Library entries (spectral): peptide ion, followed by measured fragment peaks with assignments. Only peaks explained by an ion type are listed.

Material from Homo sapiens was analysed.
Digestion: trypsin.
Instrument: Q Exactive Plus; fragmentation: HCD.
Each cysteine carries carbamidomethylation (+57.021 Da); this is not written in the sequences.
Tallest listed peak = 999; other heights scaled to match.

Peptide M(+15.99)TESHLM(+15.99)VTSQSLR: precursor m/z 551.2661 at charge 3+
101.071 180 imm Q
102.056 140 imm E
110.072 967 imm H
175.119 545 y1
375.235 269 y3
486.270 168 y4-NH3
503.299 304 y4
590.326 999 y5
594.315 201 y10++
691.374 967 y6
697.294 178 b6-H2O
702.357 404 y12++
790.443 513 y7
873.480 524 y8-CH4SO
937.474 262 y8
986.571 233 y9-CH4SO
1050.564 139 y9
ID confidence: firm, 99%